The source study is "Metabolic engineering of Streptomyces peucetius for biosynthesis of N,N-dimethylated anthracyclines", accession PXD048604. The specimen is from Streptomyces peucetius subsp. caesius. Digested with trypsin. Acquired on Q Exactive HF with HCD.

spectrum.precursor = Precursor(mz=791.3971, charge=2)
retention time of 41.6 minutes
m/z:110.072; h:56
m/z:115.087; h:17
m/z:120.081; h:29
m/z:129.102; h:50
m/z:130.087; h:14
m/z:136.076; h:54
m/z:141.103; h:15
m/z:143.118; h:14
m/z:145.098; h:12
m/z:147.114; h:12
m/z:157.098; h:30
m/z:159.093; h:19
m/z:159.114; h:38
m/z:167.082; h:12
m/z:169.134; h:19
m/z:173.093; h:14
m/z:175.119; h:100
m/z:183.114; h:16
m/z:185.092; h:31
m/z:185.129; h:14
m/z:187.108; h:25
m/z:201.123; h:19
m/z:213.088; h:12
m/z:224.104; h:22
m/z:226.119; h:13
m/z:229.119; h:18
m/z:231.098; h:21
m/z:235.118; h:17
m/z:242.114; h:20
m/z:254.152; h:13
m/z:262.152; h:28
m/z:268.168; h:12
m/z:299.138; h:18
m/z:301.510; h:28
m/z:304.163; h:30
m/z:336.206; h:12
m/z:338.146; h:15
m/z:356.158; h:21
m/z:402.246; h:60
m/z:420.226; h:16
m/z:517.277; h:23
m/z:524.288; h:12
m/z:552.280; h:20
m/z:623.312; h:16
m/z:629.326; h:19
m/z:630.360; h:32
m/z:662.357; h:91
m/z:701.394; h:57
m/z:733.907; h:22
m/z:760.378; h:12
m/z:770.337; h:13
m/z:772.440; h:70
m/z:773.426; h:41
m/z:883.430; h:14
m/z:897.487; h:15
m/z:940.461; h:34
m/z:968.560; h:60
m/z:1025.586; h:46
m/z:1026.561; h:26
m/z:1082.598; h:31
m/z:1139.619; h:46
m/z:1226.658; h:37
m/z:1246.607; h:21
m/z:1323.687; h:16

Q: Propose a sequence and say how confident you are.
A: EEPSGGGPVAALDAGVR
Chance of being right: 0.99
Other contenders: none close

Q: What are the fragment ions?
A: y1 175.119, y15(2+) 662.357, y8 772.440, y4 402.246, y10 968.560, y7 701.394, y11 1025.586, y13 1139.619, y14 1226.658, y6 630.360, y12 1082.598, y5 517.277, internal PSG-H2O 224.104, a2 231.098, internal PSGGG 356.158, internal PSG 242.114, internal PSGG 299.138, y15 1323.687, internal GPV 254.152, internal PVA 268.168

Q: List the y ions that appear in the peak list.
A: y1, y4, y5, y6, y7, y8, y10, y11, y12, y13, y14 and y15.

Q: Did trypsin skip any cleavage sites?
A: Count: 0.

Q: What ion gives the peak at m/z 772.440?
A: The ion observed at m/z 772.440 is y8. It represents the last 8 residues (AALDAGVR), charge 1+.